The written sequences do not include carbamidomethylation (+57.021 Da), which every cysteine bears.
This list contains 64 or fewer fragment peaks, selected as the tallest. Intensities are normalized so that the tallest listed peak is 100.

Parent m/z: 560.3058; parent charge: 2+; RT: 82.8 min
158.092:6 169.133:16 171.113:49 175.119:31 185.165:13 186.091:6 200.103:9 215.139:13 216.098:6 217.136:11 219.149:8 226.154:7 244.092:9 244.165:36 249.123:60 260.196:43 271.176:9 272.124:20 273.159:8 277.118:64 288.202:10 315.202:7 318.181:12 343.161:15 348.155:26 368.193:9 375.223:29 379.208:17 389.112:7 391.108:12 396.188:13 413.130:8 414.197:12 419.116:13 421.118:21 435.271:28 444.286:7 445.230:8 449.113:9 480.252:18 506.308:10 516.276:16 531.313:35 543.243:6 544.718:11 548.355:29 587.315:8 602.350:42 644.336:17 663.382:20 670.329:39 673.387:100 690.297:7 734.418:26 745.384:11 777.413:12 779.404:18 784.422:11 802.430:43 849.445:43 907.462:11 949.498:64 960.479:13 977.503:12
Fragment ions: 171.113 (b2+) | 200.103 (int(AAG)) | 260.196 (y2+) | 272.124 (int(EAA)) | 318.181 (b3+) | 343.161 (int(AGVD)) | 348.155 (int(FEA)) | 375.223 (y3+) | 516.276 (y10-NH3++) | 531.313 (y5+) | 602.350 (y6+) | 673.387 (y7+) | 745.384 (b8+) | 784.422 (y8-H2O+) | 802.430 (y8+) | 949.498 (y9+)
Putative IDs:
- AVFEAAGVDLK (prob. 0.99)
Mods: none | Calculated mass: 1118.5972 Da | Share of listed intensity explained: 40% | Backbone bonds with an ion: 7 of 10 | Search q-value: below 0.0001 | Protein: 3-mercaptopyruvate sulfurtransferase (SPO3719, Q5LM45) | Species: Ruegeria pomeroyi

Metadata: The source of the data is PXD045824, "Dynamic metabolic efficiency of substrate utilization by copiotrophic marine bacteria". Species listed for the study: Alteromonas macleodii and Ruegeria pomeroyi DSS-3. Conditions of this sample: strain: DSS-3; material: cells; medium: acetate. The digesting enzyme was trypsin. The experiment used Orbitrap Fusion as its mass spectrometer.